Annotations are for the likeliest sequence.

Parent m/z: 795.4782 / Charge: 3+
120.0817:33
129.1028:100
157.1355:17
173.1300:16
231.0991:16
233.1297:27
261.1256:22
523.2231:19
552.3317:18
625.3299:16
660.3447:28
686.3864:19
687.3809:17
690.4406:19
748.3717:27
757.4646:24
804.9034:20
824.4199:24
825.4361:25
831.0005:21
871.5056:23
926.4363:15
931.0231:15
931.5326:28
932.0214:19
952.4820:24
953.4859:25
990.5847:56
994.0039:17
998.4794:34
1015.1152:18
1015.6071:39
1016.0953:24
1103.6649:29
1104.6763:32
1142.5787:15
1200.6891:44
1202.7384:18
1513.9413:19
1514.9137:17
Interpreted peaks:
imm F: 120.08
y10++: 552.33
y6: 690.44
y14++: 757.46
y15++: 831.00
b8: 871.51
y9: 990.58
y19++: 1015.12
y10: 1103.66
y10 isotope: 1104.68
y11: 1202.74
y14: 1513.94
Candidates:
#1 KLNPALSFPTIVIGDKVIVGFR	very likely
Mods: none
Chemical formula: C113H186N28O28
Calculated monoisotopic mass: 2383.3991 Da
Matched intensity: 30%
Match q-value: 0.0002

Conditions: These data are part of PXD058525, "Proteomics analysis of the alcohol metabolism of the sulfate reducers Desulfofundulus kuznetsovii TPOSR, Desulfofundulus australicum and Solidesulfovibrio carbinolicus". The sample: material: cells; genotype: wild type; treatment: electron donor: ethanol; dose: 20 mM; medium: sulfate basal medium with cobalt and vitamin B12; time: mid-exponential phase. Proteins were subjected to digestion with trypsin. The measurements used Orbitrap Exploris 480 as the mass spectrometer and HCD for fragmentation.